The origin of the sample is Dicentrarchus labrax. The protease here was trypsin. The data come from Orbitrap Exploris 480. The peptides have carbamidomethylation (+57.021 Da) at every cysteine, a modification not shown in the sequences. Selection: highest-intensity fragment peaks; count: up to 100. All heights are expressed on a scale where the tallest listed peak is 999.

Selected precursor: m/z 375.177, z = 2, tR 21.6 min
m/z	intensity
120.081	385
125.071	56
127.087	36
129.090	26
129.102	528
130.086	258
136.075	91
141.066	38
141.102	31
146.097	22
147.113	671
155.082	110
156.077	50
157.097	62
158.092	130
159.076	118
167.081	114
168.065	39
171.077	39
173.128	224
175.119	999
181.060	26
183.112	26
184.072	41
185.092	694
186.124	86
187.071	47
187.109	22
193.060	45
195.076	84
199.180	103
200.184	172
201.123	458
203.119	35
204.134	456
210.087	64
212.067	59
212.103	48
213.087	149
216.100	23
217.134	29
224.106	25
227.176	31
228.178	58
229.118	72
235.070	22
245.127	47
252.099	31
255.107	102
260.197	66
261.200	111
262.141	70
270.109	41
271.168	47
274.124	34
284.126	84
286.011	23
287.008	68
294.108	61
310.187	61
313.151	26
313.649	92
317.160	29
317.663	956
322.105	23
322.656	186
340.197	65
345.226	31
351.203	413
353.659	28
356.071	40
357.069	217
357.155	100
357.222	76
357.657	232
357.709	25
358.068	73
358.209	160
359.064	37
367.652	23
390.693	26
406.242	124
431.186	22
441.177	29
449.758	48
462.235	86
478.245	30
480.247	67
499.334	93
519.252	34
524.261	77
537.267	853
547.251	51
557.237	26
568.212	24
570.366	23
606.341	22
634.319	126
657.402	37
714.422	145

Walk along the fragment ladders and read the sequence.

The uncharged mass of the precursor at m/z 375.177 (2+) is 748.339 Da.

Starting from water plus a proton (19.018), the y series reads from the C-terminus:
y1 147.113: +128.095 = K
y2 204.134: +57.021 = G
y3 351.203: +147.069 = F
y4 480.247: +129.044 = E
y5 537.267: +57.020 = G
y6 634.319: +97.052 = P
Step from the last y ion to MH+: 115.03 = D

b series (read from the N-terminus; start 1.007, a proton):
b2 213.087: +212.080 = a gap that fits D + P (order open)
b3 270.109: +57.022 = G

We match the spectrum to DPGEFGK, calculated mass 748.339 Da.

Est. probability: 0.99
Fragment assignments:
imm. F: 120.081
int. PG-CO: 127.087
y1-H2O: 129.102
y1-NH3: 130.086
y1: 147.113
int. PG: 155.082
int. GE-CO: 159.076
a2: 185.092
y2-H2O: 186.124
int. GE: 187.071
y2-NH3: 187.109
b2-H2O: 195.076
y2: 204.134
b2: 213.087
b3-H2O: 252.099
b3: 270.109
int. PGE: 284.126
y6++: 317.663
y3: 351.203
y4-H2O: 462.235
y4: 480.247
y5-H2O: 519.252
y5: 537.267
y6: 634.319